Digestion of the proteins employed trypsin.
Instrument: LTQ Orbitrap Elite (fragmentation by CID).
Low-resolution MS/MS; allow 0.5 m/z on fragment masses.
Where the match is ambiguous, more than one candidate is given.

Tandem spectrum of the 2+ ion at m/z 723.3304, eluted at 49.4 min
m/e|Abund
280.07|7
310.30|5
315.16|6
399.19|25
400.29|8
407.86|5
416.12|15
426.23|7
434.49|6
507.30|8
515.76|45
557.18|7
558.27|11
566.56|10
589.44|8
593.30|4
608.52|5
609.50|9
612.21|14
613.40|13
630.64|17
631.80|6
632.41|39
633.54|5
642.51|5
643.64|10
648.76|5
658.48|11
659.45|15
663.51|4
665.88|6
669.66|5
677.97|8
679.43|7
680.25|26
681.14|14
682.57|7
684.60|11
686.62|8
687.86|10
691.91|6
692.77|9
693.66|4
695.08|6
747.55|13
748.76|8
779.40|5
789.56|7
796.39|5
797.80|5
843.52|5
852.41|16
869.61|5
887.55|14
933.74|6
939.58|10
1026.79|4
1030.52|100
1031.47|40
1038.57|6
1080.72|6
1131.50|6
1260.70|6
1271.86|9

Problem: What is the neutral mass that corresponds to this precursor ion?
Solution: 1444.646 Da, i.e. (m/z − 1.00728) × 2.

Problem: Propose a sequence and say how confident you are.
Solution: GQETPGEDPTTASR
How sure: almost certain

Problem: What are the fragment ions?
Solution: y4 (434.49) | y6 (632.41) | y7 (747.55) | y10 (1030.52) | y10(2+) (515.76) | y11 (1131.50) | y11(2+) (566.56) | y12 (1260.70) | y13(2+) (695.08) | b4 (416.12) | b4-NH3 (399.19) | b8-H2O (796.39) | b4-NH3 iso1 (400.29) | y6 iso1 (633.54) | y10 iso1 (1031.47)

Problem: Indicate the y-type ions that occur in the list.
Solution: y4, y6, y7, y10, y11, y12 and y13.